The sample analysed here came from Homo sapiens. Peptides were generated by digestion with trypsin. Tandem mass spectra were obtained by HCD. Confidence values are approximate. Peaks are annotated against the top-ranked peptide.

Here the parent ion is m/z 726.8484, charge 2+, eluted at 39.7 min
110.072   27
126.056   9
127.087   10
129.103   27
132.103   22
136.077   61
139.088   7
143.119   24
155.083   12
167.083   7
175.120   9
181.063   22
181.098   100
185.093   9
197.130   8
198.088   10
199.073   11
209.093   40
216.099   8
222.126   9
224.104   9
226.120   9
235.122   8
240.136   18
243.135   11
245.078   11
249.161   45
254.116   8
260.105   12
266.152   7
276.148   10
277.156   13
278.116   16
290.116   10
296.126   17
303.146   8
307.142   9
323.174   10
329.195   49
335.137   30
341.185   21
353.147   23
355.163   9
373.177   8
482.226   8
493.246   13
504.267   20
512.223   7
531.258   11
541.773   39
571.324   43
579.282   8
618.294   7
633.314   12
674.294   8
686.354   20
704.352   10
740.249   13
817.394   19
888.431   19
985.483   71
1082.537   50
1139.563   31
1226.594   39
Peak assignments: 175.120 -> y1 | 209.093 -> b2-H2O | 266.152 -> internal-PPA | 296.126 -> b3-H2O | 323.174 -> internal-GPPA | 329.195 -> y3 | 353.147 -> b4-H2O | 493.246 -> y9++ | 512.223 -> internal-PPAMD | 541.773 -> y10++ | 571.324 -> y5 | 618.294 -> b7-H2O | 686.354 -> y6 | 817.394 -> y7 | 888.431 -> y8 | 985.483 -> y9 | 1082.537 -> y10 | 1139.563 -> y11 | 1226.594 -> y12
Top candidate: [+42.0106]-SPSGPPAMDLEGPR (prob. 0.99)
Chemical formula: C61H97N17O22S | Monoisotopic mass: 1451.6715 Da | Cleavages seen: 10 of 13 | Source protein: Amyloid-beta A4 precursor protein-binding family A member 3 (APBA3, O96018) | Location: 9-22 | Organism: Homo sapiens | Observed mass: 1451.682 Da | Order not shown by the fragments: S1-P2, L10-E11, G12-P13